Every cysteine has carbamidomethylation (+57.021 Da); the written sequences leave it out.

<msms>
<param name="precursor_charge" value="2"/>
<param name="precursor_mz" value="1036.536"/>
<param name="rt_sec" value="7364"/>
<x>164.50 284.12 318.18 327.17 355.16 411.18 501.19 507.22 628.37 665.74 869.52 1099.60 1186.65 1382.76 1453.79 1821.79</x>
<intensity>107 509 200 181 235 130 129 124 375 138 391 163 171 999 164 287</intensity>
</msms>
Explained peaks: 284.12 (int(PDA)), 355.16 (int(PDAA)), 869.52 (y8), 1099.60 (y10), 1186.65 (y11), 1382.76 (y13), 1453.79 (y14)
ID: FSTPDAAPVSTEPAWLALAK
Match probability: 90%
Close rivals: none in contention
Mods: none; Formula: C96H146N22O29; Share of listed intensity explained: 61%; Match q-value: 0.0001; Source protein: Capping protein-inhibiting regulator of actin dynamics (CRACD, Q6ZU35); Residues: 1200-1219; Observed mass: 2071.057 Da

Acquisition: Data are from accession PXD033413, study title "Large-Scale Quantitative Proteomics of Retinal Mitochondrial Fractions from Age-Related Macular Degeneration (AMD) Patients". The sample under study is from Homo sapiens. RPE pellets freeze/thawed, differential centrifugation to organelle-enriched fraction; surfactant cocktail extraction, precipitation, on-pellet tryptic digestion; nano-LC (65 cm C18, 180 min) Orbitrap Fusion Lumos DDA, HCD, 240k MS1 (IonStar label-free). Sample conditions: material: retinal pigment epithelium, organelle-enriched fraction; clinical group: early AMD (Minnesota Grading System stage 2). The digesting enzyme was trypsin. Acquisition was done on Orbitrap Fusion Lumos.